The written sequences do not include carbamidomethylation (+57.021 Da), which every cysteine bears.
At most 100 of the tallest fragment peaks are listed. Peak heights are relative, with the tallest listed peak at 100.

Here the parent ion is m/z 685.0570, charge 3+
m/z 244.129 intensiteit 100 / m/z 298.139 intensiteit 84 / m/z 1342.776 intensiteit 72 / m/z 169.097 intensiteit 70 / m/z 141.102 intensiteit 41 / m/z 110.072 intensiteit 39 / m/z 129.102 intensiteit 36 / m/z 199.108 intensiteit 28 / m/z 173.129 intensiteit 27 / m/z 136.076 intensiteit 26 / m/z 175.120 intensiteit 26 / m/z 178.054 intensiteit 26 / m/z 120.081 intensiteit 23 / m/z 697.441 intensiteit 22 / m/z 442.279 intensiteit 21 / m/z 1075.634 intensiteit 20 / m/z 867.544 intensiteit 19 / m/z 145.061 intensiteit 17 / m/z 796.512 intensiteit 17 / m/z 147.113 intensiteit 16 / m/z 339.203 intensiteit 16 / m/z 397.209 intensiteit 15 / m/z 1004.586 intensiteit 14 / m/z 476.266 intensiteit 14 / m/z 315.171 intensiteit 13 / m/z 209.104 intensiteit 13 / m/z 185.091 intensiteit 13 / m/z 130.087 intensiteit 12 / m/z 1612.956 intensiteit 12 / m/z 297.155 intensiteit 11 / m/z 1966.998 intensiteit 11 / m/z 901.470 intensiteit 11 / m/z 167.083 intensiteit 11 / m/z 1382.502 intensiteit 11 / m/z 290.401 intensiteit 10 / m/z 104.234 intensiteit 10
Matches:
1) SGVAPAEVPGLAHAVAALPGLR	0.99
Mods: none | Molecular formula: C92H153N27O26 | Theoretical neutral mass: 2052.1480 Da | Cleavages seen: 11 of 21 | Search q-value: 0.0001 | Source protein: Pyridoxal phosphate homeostasis protein (H16_A3105, Q0K741) | Residues: 137-158 | Protein's organism: Cupriavidus necator | Neutral mass: 2052.149 Da
Peaks accounted for:
* 175.120 = y1
* 442.279 = y4
* 697.441 = y7
* 796.512 = y8
* 867.544 = y9
* 1004.586 = y10
* 1075.634 = y11
* 1342.776 = y14
* 145.061 = b2
* 244.129 = b3
* 315.171 = b4
* 297.155 = b4-H2O
* 141.102 = int. AP-CO
* 169.097 = int. AP
* 209.104 = int. AH
* 298.139 = int. PAE
* 339.203 = int. VAPA
* 397.209 = int. PAEV
* 476.266 = int. PGLAH
* 110.072 = imm H

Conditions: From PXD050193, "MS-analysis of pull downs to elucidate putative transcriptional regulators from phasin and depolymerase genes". Source organism: Cupriavidus necator H16. Sample details: strain: Re2058/pCB113 (derived from H16); material: promoter pull-down eluate from crude protein extract; medium: mineral salts medium with canola oil and urea; treatment: promoter DNA pull-down. The digest was prepared with trypsin. Instrument of acquisition: Q Exactive HF. The peak lists were processed by MaxQuant, which moves fragments of known charge to their 1+ m/z.